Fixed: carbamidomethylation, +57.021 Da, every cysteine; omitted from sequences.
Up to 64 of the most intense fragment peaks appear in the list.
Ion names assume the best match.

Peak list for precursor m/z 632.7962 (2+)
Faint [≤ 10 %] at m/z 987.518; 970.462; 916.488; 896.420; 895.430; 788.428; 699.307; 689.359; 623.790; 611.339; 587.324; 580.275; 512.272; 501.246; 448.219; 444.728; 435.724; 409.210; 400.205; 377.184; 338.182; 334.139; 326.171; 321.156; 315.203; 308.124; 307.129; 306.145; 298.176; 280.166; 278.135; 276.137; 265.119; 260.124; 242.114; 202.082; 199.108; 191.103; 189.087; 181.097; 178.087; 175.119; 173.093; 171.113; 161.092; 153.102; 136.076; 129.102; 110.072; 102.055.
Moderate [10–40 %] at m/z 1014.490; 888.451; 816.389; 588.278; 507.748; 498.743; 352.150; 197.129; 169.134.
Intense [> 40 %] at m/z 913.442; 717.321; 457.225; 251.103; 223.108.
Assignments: y7 (913.442) | a2 (223.108) | b2 (251.103) | y7 2+ (457.225) | y5 (717.321) | y6 (816.389) | y8-H2O 2+ (498.743) | internal PV-CO (169.134) | y4 (588.278) | y8 (1014.490) | b3 (352.150) | y8 2+ (507.748) | internal PV (197.129) | Y immonium (136.076) | y1 (175.119) | internal TP-CO (171.113) | internal PVE (326.171) | internal TPV-H2O (280.166) | internal TP-H2O (181.097) | internal TP (199.108) | y3 (501.246) | internal YT (265.119) | y7-NH3 (896.420) | y2 (338.182) | internal TPV (298.176) | y5-H2O (699.307) | y9-H2O 2+ (580.275) | prec-H2O 2+ (623.790) | b3-H2O (334.139) | y7-H2O 2+ (448.219) | y2-NH3 (321.156) | y7-H2O (895.430) | E immonium (102.055)
Possible sequences:
1. SYTPVESYYR, probability 99%
PTMs: none
Chemical formula: C58H81N13O19
Precursor error: +0.5 ppm
Share of listed intensity explained: 81%
Backbone bonds with an ion: 8 of 9
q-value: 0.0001
Protein match: Type I site-specific deoxyribonuclease chain R (sll8049, Q6ZE43)
Taxon: Synechocystis sp.
Neutral mass: 1263.578 Da
Order not fixed by the main ion series: S1-Y2

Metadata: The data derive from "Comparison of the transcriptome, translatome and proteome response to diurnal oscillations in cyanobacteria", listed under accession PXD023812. The sample was sourced from Synechocystis sp. PCC 6803 substr. GT-I. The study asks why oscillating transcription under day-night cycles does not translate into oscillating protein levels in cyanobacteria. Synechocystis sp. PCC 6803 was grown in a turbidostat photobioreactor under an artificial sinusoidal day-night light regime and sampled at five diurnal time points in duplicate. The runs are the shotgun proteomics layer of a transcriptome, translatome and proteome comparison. Conditions of this sample: strain: PCC 6803 substrain GT-I; material: cells; medium: BG-11; setting: turbidostat photobioreactor, artificial day-night light regime, 7% CO2. Proteins were digested with trypsin. Acquisition: HCD on Q Exactive HF.